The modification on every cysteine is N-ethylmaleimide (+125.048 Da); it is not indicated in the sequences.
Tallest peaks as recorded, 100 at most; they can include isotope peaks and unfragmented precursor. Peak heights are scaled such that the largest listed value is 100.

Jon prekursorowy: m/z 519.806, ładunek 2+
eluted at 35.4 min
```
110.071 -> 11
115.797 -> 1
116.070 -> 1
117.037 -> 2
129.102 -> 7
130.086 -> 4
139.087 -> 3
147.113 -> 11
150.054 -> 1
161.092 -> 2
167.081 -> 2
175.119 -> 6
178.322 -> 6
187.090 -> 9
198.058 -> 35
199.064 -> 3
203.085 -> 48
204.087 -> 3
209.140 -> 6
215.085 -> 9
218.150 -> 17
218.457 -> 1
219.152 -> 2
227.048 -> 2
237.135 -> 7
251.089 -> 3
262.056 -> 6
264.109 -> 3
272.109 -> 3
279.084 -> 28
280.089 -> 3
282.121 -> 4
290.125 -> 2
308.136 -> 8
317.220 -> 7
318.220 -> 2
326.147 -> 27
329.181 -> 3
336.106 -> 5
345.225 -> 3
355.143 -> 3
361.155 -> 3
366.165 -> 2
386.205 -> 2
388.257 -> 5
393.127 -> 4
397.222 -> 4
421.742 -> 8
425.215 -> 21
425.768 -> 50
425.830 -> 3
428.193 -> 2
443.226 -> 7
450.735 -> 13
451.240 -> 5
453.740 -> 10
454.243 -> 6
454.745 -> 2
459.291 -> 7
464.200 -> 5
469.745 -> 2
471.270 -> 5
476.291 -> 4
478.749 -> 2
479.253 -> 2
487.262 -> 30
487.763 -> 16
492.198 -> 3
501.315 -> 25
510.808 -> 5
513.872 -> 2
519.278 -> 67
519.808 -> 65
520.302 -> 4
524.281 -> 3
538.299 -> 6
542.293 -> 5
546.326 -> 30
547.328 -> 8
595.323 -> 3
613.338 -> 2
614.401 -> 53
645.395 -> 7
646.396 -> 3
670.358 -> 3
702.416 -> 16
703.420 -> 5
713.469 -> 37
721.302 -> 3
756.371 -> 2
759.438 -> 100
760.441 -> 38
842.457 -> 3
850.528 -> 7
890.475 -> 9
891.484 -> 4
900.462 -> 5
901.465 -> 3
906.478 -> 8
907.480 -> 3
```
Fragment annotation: 175.119 [y1] | 345.225 [y3] | 501.315 [y5] | 614.401 [y6] | 713.469 [y7] | 850.528 [y8] | 425.768 [y8++] | 476.291 [y9++] | 326.147 [b3] | 425.215 [b4] | 538.299 [b5] | 595.323 [b6] | 308.136 [b3-H2O] | 161.092 [a2] | 397.222 [a4] | 519.808 [precursor++] | 110.071 [H immonium]
Best candidate: STHVIGVGIR (almost certain, 99%)
Mods: none
Bonds covered: 8 of 9
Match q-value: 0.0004

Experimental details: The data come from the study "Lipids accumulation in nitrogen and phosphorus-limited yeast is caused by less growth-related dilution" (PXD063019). Species listed for the study: Yarrowia lipolytica and Rhodotorula toruloides. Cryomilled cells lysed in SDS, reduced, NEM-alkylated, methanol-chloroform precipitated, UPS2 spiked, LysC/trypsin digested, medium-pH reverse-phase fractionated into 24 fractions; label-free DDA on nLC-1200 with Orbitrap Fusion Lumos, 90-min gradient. Experimental condition: strain: IFO0880; material: cells; method: label-free data-dependent acquisition, Orbitrap Fusion Lumos. Protein cleavage by trypsin. Ions fragmented via HCD.